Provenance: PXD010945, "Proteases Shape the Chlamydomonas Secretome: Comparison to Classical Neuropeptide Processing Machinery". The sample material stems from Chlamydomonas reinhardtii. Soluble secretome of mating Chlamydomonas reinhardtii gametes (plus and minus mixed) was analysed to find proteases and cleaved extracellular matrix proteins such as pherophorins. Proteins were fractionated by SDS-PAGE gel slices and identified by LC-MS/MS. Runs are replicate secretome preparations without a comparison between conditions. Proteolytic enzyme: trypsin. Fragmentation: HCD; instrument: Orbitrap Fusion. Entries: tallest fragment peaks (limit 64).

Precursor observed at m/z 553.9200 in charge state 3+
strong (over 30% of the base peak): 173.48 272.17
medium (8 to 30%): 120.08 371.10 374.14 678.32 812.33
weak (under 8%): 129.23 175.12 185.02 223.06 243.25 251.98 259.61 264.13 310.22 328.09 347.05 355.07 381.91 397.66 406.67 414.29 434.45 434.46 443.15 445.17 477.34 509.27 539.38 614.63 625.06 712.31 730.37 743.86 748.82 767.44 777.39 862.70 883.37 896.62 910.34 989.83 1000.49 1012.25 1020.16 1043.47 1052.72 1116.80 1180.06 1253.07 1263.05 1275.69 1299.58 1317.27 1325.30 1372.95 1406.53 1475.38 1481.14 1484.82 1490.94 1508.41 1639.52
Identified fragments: 175.12 y(1) | 272.17 y(2) | 678.32 y(6) | 777.39 y(7) | 812.33 b(6) | 883.37 b(7) | 264.13 a(2) | 374.14 int PEM(ox) | 445.17 int PEM(ox)A | 120.08 immonium F
Interpretation: QYFPEM(ox)AVGFSDPR
Confidence: very likely
Not ruled out: none
Modifications: oxidation on M6
Monoisotopic mass: 1658.7399 Da
Explained intensity: 29%
Source protein: spermidine synthase (CHLRE_12g558450v5, A8JGX0)
Location: 134-147
Species: Chlamydomonas reinhardtii
Precursor neutral mass: 1658.738 Da